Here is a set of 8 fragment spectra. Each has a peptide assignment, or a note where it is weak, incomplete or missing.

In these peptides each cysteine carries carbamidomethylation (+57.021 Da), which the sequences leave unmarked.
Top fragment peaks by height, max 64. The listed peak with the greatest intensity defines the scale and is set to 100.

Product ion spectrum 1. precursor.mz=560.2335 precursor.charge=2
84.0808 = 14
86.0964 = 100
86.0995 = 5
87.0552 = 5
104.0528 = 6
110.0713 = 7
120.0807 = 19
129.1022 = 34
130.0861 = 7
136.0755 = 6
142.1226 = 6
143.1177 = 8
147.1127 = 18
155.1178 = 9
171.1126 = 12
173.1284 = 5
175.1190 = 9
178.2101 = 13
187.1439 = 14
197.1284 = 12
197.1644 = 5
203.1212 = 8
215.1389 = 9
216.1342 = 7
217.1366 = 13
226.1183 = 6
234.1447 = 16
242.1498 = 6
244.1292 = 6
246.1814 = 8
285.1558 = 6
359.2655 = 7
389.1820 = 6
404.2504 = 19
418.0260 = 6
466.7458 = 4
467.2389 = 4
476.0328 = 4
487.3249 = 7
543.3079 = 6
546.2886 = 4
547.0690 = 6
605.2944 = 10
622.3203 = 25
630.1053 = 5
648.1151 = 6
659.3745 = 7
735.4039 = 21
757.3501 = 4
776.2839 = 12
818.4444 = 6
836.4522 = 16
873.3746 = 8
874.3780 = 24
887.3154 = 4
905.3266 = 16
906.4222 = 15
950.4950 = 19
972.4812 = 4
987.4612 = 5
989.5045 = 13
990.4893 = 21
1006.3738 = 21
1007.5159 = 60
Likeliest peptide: LTEM[+15.9949]IN[+0.9840]S[+79.9663]SK
Estimated confidence: fairly high
Alternatives: LTEM[+15.9949]IN[+0.9840]SS[+79.9663]K (very low)
Observed mass: 1118.452 Da
Matched peaks for the first candidate: imm L/I (86.10); y1-H2O (129.10); y8 (1006.37); y1 (147.11); y7 (905.33); y2 (234.14); imm K-NH3 (84.08); a2 (187.14); b2-H2O (197.13); y6 (776.28); b2 (215.14); y1-NH3 (130.09); y2-H2O (216.13); imm M (104.05); y7-H2O (887.32)

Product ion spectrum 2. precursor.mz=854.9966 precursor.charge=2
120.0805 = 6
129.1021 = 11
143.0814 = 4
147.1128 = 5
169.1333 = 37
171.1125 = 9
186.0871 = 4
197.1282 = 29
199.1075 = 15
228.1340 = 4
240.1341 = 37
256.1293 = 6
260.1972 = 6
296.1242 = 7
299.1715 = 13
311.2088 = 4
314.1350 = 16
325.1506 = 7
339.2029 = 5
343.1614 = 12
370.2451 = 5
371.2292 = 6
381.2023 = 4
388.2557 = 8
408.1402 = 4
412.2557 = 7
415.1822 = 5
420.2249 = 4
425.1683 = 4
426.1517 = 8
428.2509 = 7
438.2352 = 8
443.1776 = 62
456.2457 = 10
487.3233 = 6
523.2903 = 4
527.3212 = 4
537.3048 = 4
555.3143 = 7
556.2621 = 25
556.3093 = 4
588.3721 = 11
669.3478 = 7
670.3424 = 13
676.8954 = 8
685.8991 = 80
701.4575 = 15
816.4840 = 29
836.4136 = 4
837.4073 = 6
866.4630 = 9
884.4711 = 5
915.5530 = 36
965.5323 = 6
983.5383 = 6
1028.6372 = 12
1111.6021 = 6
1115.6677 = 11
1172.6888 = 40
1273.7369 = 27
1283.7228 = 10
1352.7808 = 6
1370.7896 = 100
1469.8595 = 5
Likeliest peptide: [+42.0106]-VPVPTGSIVDLTVQLK selected as M+1
Estimated confidence: high
Observed mass: 1707.979 Da (M+1 peak)
Matched peaks: y13 (1370.79); y13(2+) (685.90); y11 (1172.69); internal-PV-CO (169.13); y8 (915.55); y7 (816.48); internal-PV (197.13); y12 (1273.74); y6 (701.46); internal-PT (199.11); internal-PTGS (343.16); y9 (1028.64); y5 (588.37); y1-H2O (129.10); y10 (1115.67); internal-PTGSI (456.25); internal-PT-CO (171.11); y13-H2O(2+) (676.90); y3 (388.26); internal-PTGSIV (555.31); y3-NH3 (371.23); y4 (487.32); y2 (260.20); y13-H2O (1352.78); internal-PTG (256.13); y14 (1469.86); y3-H2O (370.25); y1 (147.11); internal-VQ (228.13); internal-PTGSIV+i (556.31)

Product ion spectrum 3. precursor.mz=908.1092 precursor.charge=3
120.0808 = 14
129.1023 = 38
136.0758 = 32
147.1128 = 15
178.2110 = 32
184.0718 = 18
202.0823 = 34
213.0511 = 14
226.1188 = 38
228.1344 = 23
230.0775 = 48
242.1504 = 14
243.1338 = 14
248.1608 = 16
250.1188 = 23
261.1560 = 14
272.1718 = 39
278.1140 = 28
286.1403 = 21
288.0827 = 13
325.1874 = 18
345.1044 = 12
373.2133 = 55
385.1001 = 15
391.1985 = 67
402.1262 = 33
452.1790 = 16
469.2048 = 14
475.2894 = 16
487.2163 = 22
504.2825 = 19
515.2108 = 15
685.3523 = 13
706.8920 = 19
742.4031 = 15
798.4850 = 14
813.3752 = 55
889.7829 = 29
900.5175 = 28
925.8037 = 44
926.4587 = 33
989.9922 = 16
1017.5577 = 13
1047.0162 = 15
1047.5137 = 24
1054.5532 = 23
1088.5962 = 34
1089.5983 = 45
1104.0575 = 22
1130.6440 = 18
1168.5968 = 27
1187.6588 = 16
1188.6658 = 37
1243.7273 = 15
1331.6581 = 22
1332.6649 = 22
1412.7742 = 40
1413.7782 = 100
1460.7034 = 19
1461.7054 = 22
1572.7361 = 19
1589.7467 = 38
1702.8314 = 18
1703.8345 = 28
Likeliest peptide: no peptide assigned
Observed mass: 2721.306 Da

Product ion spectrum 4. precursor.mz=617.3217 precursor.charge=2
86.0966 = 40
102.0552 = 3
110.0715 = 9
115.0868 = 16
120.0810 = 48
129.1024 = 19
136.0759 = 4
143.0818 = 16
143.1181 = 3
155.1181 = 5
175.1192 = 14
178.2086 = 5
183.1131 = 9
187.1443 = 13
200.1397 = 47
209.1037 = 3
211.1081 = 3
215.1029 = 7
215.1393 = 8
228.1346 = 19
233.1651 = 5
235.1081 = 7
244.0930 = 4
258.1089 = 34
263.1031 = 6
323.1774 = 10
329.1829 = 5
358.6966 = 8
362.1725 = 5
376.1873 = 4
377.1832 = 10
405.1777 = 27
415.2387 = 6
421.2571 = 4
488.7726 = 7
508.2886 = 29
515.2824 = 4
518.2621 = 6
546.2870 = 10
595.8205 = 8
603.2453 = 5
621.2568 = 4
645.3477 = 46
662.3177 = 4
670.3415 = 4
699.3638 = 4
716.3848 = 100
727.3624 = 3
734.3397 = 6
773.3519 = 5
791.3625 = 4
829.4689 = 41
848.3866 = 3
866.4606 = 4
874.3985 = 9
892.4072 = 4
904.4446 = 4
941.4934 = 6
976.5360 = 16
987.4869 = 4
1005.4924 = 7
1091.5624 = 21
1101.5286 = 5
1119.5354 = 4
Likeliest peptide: [+42.0106]-VDFIAHSFVR selected as M+1
Estimated confidence: fairly high
Observed mass: 1232.629 Da (M+1 peak)
Matched peaks: y6 (716.38); imm F (120.08); y5 (645.35); y7 (829.47); imm L/I (86.10); y4 (508.29); y9 (1091.56); y8 (976.54); y1 (175.12); y5(2+) (323.18); y9(2+) (546.29); imm H (110.07); y6(2+) (358.70); internal-SF (235.11); y8(2+) (488.77); internal-DF (263.10); y7(2+) (415.24); y3 (421.26); y6-NH3 (699.36); a3 (376.19); internal-AH (209.10)

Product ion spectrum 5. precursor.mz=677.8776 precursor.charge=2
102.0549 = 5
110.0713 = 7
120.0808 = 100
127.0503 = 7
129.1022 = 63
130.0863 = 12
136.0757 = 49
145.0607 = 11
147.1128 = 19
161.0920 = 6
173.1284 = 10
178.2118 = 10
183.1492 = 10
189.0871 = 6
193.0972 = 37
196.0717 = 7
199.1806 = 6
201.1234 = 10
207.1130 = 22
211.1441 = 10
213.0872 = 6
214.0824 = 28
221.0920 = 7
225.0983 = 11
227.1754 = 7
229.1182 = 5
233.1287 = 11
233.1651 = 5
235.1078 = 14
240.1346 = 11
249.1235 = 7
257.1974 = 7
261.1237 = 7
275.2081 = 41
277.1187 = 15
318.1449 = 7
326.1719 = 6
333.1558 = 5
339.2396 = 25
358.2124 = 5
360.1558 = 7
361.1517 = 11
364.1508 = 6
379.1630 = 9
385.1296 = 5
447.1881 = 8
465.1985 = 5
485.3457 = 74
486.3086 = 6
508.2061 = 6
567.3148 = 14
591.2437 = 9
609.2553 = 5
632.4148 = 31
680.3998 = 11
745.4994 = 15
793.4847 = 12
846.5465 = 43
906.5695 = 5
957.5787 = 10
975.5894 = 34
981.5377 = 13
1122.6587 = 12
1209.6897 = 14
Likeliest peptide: [+42.0106]-TSFETLFPIKK selected as M+2
Estimated confidence: high
Observed mass: 1353.741 Da (M+2 peak)
Matched peaks: imm F (120.08); y4 (485.35); y1-H2O (129.10); y7 (846.55); y2 (275.21); y8 (975.59); y5 (632.41); internal-PIK (339.24); internal-SF-CO (207.11); y1 (147.11); y6 (745.50); internal-FE (277.12); internal-SF (235.11); y10 (1209.69); y9 (1122.66); y1-NH3 (130.09); internal-PI (211.14); y8-H2O (957.58); internal-PI-CO (183.15); internal-FE-CO (249.12); b3-H2O (360.16); y2-H2O (257.20); b2-H2O (213.09); internal-FPIK (486.31); internal-SFE (364.15); internal-SFET (465.20); imm E (102.05); internal-LFP (358.21)

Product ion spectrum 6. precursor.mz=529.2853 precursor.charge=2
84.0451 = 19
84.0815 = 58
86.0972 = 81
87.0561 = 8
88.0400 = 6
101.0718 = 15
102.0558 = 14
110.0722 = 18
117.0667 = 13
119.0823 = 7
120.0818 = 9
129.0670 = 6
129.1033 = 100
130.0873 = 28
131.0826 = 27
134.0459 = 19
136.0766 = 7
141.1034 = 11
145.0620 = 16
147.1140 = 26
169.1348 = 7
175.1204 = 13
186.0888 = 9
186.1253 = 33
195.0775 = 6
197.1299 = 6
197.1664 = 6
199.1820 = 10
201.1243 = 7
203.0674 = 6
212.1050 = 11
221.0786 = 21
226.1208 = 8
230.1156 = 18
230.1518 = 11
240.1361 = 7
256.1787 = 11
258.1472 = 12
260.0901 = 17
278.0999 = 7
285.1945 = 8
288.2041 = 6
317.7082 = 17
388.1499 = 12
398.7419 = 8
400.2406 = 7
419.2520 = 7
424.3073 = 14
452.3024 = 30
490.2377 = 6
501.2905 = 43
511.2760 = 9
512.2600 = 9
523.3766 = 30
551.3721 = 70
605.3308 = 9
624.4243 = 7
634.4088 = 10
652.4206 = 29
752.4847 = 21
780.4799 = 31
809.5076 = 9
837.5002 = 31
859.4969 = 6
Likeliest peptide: not identified
Observed mass: 1056.556 Da

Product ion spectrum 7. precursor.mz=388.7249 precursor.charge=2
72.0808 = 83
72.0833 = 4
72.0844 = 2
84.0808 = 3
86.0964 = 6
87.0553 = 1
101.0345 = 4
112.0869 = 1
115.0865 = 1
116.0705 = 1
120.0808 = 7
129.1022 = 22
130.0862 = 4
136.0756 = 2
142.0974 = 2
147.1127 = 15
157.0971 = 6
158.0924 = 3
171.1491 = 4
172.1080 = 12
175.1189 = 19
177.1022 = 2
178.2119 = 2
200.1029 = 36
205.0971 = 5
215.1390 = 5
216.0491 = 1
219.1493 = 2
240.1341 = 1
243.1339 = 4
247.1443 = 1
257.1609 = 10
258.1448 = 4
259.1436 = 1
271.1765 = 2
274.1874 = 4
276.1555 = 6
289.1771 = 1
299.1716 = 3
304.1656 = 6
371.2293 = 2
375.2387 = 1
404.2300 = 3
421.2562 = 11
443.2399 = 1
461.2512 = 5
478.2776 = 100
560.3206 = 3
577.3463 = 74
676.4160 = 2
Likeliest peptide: [+42.0106]-GVVGFVR selected as M+1
Estimated confidence: fairly high
Observed mass: 775.435 Da (M+1 peak)
Matched peaks: y4 (478.28); imm V (72.08); y5 (577.35); internal-VG-CO (129.10); y1 (175.12); y3 (421.26); y2-NH3 (257.16); imm F (120.08); internal-VG (157.10); internal-VGF (304.17); y4-NH3 (461.25); internal-GF (205.10); y2 (274.19); y5-NH3 (560.32); y1-NH3 (158.09); y3-NH3 (404.23); internal-GF-CO (177.10); internal-FV-CO (219.15); y6 (676.42); internal-FV (247.14); imm R-NH3 (112.09); y5(2+) (289.18)

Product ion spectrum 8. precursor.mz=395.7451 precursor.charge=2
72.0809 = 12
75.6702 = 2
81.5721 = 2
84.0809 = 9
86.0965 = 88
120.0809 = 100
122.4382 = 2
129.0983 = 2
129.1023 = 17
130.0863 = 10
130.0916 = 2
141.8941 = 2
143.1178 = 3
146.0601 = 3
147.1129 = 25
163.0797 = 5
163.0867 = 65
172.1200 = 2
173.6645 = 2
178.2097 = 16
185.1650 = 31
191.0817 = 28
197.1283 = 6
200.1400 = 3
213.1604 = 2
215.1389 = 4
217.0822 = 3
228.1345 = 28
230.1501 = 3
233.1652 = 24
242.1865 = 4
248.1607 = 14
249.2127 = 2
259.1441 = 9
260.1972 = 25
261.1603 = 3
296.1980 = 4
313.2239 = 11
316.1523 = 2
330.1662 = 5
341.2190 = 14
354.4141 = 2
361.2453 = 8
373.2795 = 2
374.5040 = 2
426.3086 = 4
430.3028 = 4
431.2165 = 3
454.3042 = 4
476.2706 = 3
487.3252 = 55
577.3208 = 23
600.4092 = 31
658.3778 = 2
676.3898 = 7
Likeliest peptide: ITN[+0.9840]TVLK selected as M+1
Estimated confidence: fairly high
Observed mass: 789.476 Da (M+1 peak)
Matched peaks: imm L/I (86.10); y2 (260.20); y1 (147.11); y1-H2O (129.10); imm V (72.08); y1-NH3 (130.09); imm K-NH3 (84.08); y6 (676.39); b2-H2O (197.13); b3 (330.17); b2 (215.14); y2-H2O (242.19); b4 (431.22); y6-H2O (658.38); internal-N[+0.9840]TV (316.15)

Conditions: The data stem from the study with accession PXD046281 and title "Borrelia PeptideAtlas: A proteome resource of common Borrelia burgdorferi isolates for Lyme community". Species: Borreliella burgdorferi.